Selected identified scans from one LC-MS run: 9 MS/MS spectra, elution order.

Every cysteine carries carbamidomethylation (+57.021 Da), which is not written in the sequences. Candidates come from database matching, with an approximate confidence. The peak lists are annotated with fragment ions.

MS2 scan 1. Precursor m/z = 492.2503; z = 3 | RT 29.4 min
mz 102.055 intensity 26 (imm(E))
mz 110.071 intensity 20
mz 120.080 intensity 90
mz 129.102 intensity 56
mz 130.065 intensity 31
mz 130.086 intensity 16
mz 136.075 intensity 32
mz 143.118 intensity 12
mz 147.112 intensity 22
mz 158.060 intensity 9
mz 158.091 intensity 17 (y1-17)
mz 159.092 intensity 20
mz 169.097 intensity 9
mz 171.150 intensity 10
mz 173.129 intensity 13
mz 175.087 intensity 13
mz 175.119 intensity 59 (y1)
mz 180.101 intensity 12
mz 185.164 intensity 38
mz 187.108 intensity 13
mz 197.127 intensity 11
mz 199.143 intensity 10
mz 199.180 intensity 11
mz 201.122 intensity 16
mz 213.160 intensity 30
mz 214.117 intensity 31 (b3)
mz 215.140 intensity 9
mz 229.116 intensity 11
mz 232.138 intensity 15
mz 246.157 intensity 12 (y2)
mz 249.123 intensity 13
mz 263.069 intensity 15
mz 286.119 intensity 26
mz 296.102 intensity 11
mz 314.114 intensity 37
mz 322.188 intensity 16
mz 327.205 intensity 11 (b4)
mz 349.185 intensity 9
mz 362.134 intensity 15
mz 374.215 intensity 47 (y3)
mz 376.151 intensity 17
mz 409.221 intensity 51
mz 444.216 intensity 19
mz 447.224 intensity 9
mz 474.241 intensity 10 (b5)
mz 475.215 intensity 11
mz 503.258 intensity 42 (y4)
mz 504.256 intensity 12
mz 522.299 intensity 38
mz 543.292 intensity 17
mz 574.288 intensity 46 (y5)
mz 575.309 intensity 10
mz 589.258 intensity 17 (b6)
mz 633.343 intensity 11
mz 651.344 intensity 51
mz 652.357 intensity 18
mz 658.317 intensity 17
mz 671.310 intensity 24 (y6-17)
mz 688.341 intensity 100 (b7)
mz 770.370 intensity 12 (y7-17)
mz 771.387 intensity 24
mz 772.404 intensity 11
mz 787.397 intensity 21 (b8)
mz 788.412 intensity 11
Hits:
  GGVIM(ox)DVVNAEQAR: 99%
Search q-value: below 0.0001

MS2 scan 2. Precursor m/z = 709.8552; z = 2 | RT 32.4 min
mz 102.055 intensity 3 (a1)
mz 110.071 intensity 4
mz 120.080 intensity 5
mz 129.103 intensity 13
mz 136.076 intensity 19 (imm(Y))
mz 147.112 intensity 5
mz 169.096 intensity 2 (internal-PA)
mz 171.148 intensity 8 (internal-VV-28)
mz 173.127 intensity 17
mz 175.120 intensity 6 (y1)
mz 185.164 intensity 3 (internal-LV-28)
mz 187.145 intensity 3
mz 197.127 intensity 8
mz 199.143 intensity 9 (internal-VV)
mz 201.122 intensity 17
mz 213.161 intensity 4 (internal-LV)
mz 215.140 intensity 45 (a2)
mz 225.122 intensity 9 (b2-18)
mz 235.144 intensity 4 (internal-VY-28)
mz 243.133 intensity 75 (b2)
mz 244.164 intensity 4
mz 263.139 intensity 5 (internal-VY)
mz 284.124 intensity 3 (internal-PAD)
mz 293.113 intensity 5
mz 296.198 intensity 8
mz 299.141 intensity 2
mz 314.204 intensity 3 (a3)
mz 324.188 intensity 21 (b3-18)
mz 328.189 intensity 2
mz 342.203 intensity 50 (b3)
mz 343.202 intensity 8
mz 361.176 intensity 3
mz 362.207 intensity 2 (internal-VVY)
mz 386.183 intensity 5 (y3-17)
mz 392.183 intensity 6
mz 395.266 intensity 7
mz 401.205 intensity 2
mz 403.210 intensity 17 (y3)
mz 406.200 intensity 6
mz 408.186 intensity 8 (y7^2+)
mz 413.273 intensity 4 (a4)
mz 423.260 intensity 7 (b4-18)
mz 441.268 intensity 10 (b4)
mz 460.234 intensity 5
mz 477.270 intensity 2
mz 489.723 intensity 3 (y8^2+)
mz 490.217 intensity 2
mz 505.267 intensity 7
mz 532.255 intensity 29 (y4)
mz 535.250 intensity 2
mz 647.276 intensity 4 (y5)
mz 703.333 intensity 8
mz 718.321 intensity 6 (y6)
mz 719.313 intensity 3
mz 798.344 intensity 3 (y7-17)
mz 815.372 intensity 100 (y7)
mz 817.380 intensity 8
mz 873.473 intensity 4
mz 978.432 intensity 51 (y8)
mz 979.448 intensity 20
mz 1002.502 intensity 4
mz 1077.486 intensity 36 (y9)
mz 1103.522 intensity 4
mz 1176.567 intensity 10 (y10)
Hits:
  ELVVYPADEPMR: 99%
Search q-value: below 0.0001

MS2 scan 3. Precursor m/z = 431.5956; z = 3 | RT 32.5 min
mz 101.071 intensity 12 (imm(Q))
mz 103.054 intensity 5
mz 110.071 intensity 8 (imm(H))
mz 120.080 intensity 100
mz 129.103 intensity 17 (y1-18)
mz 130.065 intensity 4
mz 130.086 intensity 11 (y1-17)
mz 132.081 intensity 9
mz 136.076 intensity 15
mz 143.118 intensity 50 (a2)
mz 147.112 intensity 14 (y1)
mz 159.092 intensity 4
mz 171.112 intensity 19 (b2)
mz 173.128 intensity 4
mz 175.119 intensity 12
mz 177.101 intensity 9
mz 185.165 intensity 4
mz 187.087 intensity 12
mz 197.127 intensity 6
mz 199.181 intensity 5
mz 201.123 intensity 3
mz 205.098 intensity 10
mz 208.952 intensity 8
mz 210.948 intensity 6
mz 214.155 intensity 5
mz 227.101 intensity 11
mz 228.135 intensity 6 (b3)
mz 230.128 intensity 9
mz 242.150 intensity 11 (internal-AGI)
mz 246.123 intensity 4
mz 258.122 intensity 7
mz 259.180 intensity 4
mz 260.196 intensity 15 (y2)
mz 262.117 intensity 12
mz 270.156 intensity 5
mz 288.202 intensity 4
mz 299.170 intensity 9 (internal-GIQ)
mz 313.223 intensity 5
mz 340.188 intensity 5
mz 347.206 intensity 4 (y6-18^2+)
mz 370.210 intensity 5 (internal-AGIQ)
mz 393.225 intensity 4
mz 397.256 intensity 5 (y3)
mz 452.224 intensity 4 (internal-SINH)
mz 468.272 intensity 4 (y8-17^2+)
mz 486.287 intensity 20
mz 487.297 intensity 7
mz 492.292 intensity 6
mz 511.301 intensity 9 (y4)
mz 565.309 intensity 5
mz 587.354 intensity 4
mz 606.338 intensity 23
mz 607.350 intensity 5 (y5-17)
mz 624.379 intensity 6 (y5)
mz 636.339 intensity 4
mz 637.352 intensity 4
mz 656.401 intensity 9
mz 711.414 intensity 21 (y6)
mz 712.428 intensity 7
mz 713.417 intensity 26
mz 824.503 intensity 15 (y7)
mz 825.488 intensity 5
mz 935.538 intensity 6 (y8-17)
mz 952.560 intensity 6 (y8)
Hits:
  VAGIQLSINHLK: 99%
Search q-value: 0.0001

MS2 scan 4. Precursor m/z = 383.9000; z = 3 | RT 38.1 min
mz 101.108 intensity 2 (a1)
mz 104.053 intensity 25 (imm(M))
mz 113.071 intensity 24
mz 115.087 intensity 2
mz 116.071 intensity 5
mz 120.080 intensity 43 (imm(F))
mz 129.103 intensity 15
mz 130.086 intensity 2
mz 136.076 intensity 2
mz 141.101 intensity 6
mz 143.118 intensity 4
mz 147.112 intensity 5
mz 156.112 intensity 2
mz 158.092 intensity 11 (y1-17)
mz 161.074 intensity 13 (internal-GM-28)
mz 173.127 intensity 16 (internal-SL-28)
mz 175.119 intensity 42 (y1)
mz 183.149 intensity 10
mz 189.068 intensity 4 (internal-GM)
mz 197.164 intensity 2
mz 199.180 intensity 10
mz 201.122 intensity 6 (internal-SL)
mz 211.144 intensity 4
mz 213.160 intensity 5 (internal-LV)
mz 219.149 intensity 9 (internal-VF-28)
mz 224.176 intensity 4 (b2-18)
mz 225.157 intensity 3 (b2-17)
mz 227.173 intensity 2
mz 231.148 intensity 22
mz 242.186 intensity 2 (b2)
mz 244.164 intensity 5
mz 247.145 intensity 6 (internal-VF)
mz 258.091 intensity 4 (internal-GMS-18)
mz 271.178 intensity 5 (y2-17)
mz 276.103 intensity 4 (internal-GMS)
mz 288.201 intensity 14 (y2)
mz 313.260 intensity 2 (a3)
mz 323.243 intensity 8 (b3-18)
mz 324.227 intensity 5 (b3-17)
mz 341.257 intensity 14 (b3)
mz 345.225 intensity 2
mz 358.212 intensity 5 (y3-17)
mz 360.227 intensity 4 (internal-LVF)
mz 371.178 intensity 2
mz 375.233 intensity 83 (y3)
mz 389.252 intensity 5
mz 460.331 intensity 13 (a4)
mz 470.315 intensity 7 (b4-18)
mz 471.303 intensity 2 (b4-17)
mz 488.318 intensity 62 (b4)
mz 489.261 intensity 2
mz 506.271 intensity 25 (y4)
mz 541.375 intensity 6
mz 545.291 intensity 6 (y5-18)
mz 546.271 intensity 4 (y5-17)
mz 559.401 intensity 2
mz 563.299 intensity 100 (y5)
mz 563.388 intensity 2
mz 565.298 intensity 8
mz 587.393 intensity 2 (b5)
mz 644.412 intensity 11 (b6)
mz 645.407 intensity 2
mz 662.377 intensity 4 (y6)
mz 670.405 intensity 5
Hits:
  KLVFVGMSLR: 99%
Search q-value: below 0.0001

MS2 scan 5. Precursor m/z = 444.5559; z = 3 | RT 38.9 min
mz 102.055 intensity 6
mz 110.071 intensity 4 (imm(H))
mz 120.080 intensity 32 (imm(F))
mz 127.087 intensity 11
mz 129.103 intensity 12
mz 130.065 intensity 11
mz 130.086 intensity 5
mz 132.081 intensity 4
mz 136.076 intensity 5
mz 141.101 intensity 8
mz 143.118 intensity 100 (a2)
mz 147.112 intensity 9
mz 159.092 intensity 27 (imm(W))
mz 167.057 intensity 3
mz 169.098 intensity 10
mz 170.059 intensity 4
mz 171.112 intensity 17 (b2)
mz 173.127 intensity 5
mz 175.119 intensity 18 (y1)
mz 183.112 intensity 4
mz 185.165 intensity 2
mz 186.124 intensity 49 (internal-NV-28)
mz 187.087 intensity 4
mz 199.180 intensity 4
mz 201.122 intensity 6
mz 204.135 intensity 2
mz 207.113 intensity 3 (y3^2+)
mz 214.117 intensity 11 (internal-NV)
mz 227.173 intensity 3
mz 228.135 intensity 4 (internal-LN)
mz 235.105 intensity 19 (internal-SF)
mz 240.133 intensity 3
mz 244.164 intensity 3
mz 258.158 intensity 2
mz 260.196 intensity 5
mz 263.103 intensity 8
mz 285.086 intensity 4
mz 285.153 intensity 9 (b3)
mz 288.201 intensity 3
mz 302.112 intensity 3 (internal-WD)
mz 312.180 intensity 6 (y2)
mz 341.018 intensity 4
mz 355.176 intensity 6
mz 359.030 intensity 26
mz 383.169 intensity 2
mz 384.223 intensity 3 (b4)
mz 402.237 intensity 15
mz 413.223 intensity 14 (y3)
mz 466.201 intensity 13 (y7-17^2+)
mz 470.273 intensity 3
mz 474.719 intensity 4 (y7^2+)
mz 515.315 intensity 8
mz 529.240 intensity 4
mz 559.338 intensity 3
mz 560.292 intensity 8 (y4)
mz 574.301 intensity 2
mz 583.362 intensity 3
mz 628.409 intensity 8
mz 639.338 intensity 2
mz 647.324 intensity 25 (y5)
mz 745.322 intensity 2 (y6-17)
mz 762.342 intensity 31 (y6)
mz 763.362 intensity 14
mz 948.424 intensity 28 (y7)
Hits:
  GLNVWDSFTHR: 99%
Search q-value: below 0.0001

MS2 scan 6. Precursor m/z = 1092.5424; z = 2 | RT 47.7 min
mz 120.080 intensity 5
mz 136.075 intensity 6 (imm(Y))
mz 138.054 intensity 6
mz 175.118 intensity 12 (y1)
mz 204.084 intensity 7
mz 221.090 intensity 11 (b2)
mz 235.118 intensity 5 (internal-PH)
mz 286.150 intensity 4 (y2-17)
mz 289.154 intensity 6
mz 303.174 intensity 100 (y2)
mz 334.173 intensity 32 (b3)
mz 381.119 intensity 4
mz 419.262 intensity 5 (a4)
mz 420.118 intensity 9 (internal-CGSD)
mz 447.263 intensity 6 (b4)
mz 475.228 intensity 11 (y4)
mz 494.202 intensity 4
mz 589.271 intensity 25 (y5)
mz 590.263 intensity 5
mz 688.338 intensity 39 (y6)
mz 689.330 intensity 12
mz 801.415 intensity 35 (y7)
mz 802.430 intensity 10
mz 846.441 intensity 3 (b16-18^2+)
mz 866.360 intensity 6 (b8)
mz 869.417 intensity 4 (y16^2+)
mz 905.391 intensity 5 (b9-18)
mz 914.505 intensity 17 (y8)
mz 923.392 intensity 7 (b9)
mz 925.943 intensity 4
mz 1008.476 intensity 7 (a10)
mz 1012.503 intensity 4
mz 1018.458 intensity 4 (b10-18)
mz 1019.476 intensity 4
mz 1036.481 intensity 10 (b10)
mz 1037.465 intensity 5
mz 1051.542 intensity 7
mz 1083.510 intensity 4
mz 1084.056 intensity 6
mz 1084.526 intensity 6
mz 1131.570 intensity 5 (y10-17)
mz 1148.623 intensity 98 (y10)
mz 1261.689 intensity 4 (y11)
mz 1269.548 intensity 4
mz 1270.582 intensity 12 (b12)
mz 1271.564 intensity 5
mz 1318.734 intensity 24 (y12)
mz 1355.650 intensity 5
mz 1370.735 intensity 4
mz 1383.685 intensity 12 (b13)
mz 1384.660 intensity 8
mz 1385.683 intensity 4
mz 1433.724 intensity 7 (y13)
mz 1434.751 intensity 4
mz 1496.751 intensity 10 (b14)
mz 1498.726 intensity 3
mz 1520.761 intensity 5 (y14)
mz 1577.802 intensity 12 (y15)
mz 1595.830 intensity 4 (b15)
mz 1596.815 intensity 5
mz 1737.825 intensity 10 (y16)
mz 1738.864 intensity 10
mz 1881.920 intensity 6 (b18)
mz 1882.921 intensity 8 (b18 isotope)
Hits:
  YGLLCGSDGLPHLIVNGDQR: 99%
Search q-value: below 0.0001

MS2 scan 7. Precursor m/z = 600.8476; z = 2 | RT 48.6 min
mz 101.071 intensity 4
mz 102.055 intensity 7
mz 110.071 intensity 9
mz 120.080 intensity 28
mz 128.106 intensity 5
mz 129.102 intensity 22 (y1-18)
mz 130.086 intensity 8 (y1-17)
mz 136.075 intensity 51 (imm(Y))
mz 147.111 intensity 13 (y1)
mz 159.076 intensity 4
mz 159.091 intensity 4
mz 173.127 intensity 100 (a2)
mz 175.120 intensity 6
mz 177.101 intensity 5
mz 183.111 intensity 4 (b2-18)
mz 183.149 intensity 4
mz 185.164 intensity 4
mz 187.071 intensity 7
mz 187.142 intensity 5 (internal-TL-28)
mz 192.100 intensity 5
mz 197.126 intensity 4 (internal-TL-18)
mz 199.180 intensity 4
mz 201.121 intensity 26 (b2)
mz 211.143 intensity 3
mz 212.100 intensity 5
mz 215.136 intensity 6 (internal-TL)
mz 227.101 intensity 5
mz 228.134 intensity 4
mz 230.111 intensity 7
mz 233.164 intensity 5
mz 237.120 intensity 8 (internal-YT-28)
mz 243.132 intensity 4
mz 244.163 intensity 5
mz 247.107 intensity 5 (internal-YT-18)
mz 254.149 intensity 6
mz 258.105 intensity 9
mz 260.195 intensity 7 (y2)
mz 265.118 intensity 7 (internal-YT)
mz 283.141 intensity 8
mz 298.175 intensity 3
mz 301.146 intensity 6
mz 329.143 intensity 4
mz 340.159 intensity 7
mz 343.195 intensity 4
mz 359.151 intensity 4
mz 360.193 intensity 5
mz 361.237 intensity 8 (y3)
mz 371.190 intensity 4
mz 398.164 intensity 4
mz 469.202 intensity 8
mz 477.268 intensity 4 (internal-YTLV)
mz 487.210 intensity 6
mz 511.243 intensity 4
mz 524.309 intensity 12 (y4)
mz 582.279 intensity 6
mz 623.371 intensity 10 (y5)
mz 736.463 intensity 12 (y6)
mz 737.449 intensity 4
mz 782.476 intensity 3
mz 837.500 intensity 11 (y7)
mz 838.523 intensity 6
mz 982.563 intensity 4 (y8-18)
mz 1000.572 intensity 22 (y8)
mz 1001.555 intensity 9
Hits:
  SIYTLVYTLK: 99%
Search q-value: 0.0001

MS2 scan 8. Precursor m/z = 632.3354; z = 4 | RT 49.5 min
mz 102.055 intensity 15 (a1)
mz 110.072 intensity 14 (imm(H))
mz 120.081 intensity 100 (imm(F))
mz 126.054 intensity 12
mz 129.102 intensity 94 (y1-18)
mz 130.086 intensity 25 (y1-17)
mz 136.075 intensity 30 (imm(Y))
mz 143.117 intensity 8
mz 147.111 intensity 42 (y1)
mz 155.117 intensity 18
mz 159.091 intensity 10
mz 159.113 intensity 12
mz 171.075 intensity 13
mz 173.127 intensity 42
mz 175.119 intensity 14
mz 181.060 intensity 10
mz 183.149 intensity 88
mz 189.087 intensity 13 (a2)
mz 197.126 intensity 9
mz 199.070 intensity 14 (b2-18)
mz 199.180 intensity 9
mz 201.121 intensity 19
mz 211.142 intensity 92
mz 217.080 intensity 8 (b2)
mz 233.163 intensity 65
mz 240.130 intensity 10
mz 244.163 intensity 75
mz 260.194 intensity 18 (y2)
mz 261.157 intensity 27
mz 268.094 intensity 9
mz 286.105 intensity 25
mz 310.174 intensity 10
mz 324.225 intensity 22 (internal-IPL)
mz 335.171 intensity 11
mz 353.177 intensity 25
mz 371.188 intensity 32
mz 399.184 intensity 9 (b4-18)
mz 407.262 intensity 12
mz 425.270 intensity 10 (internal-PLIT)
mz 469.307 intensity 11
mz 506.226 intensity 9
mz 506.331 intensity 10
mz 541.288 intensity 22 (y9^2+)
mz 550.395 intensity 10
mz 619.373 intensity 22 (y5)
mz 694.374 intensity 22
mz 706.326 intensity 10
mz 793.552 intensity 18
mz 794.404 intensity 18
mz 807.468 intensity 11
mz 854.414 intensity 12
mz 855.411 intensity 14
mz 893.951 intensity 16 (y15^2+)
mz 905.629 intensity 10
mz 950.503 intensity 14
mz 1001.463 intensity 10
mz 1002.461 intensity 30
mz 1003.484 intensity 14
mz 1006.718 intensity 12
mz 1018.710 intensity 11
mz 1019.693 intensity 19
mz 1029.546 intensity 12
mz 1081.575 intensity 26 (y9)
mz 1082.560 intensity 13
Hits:
  ESSIPLITVFDKDPNNHPYVIK: 90%
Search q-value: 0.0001

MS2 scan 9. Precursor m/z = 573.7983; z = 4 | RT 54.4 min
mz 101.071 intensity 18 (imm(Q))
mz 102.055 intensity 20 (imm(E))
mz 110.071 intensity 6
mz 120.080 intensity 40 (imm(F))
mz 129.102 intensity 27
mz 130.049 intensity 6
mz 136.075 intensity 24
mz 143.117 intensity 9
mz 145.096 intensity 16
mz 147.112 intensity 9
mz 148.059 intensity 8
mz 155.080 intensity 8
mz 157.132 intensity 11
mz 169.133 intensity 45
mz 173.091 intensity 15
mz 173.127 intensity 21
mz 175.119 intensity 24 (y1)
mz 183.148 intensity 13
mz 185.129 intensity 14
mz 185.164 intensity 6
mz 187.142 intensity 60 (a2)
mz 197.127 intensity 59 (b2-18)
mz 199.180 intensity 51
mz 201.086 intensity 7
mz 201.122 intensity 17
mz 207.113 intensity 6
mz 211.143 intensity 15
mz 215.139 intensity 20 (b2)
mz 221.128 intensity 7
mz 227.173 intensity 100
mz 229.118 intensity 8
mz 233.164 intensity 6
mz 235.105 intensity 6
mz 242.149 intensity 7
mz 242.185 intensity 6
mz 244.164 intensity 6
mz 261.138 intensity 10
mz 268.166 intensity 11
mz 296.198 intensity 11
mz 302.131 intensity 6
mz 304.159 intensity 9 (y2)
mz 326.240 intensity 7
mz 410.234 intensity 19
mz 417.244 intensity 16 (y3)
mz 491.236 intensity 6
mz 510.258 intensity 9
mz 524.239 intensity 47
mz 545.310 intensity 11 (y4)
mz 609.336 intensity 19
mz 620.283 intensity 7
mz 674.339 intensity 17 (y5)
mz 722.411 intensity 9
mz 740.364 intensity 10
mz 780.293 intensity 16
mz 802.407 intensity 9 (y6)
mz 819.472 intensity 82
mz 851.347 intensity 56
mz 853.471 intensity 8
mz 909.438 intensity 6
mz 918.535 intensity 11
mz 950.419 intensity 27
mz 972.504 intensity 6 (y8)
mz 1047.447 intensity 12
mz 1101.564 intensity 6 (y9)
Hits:
  TLTAEAESFLKEGIQEQLER: 90%
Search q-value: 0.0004

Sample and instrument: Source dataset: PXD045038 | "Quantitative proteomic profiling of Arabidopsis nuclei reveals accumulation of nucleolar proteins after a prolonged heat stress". The sample was taken from Arabidopsis thaliana. Sample conditions: strain: Col-0; material: seedling nuclei; time: 15-day-old seedlings; medium: MS medium with 1% sucrose; extract: nuclear protein extract. Proteins were digested with trypsin. For these measurements the instrument was Q Exactive Plus.